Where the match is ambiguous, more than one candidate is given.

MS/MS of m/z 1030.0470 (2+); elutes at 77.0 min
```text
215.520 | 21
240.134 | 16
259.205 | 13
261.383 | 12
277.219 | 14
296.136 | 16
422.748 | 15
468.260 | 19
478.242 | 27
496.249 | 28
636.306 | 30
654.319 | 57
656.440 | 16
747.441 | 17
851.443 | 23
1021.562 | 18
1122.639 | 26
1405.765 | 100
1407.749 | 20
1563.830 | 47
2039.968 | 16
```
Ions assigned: 747.44: y_6 | 1122.64: y_9 +VLY | 1405.77: y_12 +PAD | 1563.83: y_14 +GT | 496.25: b_5 | 654.32: b_7 +GT | 240.13: b_3-H2O | 478.24: b_5-H2O | 636.31: b_7-H2O | 296.14: internal THG
Hits:
- GSITHGTPADVLYK(lac)GTITR, probability 35%
- anything else, probability 65%
Neutral mass: 2058.079 Da

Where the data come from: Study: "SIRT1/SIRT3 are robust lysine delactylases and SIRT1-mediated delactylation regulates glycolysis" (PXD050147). The sample is from Homo sapiens. Sample conditions: strain: HepG2; material: cells; health: hepatoblastoma; genotype: SIRT1 knockout; extract: lysine lactylation peptide enrichment (pan anti-Kla). The proteins were cleaved with trypsin. Which instrument and fragmentation? Q Exactive HF and HCD.